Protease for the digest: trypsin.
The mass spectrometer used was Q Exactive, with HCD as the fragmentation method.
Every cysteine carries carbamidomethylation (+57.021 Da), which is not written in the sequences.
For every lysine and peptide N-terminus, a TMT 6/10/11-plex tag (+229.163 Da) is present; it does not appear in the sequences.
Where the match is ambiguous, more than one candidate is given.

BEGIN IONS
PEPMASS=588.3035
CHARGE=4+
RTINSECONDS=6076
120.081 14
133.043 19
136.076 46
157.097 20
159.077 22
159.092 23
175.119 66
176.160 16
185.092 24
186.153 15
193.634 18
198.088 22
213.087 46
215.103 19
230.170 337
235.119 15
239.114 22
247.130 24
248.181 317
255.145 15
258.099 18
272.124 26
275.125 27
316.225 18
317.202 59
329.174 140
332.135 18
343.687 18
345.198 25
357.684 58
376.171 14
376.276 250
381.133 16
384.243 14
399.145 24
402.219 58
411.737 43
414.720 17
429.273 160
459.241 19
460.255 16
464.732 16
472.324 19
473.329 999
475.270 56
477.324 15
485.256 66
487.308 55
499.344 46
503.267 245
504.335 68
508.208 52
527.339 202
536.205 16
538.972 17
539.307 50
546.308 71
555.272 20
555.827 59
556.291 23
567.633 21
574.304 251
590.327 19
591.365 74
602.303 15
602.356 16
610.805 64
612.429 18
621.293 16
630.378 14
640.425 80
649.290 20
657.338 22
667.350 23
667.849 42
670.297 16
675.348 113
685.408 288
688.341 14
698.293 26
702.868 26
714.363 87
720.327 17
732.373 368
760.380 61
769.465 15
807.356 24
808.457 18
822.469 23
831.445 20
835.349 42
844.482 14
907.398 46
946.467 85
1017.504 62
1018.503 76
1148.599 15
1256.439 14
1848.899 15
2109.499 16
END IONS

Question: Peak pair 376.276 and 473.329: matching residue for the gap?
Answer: A residue mass of 97.053, that of proline (P), matches the observed gap of 97.053.

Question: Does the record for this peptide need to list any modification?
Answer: None to report.

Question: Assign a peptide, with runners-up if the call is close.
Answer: {"DGTATGVDAICTHHPDPK": "99%"}

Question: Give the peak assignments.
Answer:
376.276  y1 +K
473.329  y2 +P
685.408  y4 +PD
822.469  y5 +H
411.737  y5²⁺
610.805  y8²⁺ +CTH
667.350  y9²⁺ +I
702.868  y10²⁺ +A
760.380  y11²⁺ +D
345.198  b1 +D
402.219  b2 +G
503.267  b3 +T
574.304  b4 +A
675.348  b5 +T
732.373  b6 +G
831.445  b7 +V
946.467  b8 +D
1017.504  b9 +A
485.256  b3-H2O
556.291  b4-H2O
657.338  b5-H2O
714.363  b6-H2O
317.202  a1
475.270  a3
546.308  a4
157.097  GV internal
159.077  GT internal
185.092  PD-CO internal
213.087  PD internal
215.103  VD internal
235.119  HP internal
239.114  TH internal
247.130  HH-CO internal
272.124  GVD internal
275.125  HH internal
376.171  THH internal
381.133  CTH-H2O internal
399.145  CTH internal
536.205  CTHH internal
133.043  imm. C(cam)
230.170  intact tag
1018.503  b9 M+1

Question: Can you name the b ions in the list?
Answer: b1, b2, b3, b4, b5, b6, b7, b8 and b9.